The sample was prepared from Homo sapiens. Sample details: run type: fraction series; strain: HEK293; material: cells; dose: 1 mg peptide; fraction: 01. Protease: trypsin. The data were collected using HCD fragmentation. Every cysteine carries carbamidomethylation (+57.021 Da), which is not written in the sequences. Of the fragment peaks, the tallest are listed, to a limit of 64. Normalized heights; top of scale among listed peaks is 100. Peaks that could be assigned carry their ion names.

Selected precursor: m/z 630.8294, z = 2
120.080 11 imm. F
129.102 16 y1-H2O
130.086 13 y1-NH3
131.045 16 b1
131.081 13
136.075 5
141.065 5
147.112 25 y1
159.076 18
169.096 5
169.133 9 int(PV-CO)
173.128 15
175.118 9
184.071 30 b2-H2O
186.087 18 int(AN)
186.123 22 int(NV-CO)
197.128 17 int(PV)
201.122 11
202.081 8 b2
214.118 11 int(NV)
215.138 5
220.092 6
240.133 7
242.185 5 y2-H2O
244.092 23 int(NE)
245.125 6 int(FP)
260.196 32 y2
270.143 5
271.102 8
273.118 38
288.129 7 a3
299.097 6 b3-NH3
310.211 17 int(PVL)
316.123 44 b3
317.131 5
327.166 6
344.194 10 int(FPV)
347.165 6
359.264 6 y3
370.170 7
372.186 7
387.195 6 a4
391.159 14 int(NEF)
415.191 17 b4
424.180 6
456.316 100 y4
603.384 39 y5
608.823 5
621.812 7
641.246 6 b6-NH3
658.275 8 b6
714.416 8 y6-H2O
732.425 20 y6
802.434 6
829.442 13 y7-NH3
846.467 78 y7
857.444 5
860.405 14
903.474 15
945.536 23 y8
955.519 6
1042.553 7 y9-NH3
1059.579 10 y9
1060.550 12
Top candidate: (+43.01)-SANVNEFPVLK (prob. 0.99)
PTMs: carbamylation on the N-terminus; Molecular formula: C56H89N15O18; Theoretical neutral mass: 1259.6510 Da; Precursor error: -5.4 ppm; Backbone bonds with an ion: 10 of 10; Protein match: Exportin-2 (CSE1L, P55060)